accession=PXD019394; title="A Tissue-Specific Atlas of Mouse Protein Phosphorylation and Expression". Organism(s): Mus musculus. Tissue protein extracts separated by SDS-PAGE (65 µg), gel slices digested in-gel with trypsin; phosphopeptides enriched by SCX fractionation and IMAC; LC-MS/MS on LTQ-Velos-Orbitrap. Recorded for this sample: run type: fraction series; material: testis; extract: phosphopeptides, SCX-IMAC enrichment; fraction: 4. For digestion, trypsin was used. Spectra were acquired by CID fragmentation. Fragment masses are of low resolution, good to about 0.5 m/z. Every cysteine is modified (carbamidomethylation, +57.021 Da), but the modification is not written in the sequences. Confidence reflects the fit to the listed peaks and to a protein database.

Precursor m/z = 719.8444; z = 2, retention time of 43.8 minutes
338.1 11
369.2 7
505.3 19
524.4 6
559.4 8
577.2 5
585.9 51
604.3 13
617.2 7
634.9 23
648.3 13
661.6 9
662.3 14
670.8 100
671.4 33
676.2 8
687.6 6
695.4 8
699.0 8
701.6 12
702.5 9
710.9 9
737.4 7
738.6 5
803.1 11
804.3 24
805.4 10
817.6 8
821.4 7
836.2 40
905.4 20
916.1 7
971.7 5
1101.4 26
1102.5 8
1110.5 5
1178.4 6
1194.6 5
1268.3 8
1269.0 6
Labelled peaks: 670.8 [prec-H3PO4 2+] | 585.9 [y11-H3PO4 2+] | 836.2 [b9-H3PO4] | 1101.4 [y10] | 804.3 [y7] | 905.4 [y8] | 505.3 [y4] | 604.3 [y5] | 338.1 [b3] | 805.4 [y7 iso1] | 710.9 [prec-H2O 2+] | 1268.3 [y11] | 1102.5 [y10 iso1] | 617.2 [b6-H2O] | 737.4 [b8-H3PO4] | 1178.4 [b11] | 1194.6 [b12-H3PO4]
Candidate: AVS[Phospho]PVTSLVEDNK
Posterior probability: 0.99
Mass error: -0.7 ppm
Matched intensity: 62%
Cleavages seen: 7 of 12
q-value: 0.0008
Stretches of unproven order: A1-V2, P4-V5, S7-L8, E10-D11, N12-K13